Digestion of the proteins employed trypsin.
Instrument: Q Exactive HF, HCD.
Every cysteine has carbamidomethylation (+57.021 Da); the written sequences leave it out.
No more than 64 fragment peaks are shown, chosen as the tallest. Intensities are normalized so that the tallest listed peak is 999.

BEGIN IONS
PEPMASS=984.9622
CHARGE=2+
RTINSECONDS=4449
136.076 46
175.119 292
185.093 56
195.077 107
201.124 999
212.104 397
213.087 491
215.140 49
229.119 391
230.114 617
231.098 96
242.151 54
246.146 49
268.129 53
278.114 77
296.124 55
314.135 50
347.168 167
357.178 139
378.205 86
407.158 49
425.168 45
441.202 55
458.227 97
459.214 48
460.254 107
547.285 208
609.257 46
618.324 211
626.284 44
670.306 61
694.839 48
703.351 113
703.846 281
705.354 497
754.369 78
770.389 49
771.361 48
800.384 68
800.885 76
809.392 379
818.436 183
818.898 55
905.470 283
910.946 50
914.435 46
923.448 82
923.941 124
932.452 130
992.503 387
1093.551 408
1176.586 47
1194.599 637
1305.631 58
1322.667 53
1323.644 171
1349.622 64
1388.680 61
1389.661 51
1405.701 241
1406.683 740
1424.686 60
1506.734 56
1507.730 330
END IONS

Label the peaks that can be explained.
y1 +R 175.119; y3 +GD 347.168; y4 +L 460.254; y5 +S 547.285; y6 +A 618.324; y7 +S 705.354; y8 +L 818.436; y9 +S 905.470; y10 +S 992.503; y11 +T 1093.551; y12 +T 1194.599; y13 +Q 1322.667; y12-H2O 1176.586; y13-NH3 1305.631; y14-H2O 1405.701; y14-NH3 1406.683; y14-H2O^2 703.351; y14-NH3^2 703.846; y15-CH4SO 1506.734; internal SL 201.124; internal TQ-H2O 212.104; internal TQ 230.114; internal IQ 242.151

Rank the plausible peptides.
- (ac)-DIQM(ox)TQTTSSLSASLGDR - secure, 99%

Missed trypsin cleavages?
None.

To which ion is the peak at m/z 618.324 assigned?
Ion: y6. m/z: 618.324. Corresponds to the last 6 residues (ASLGDR), charge 1+.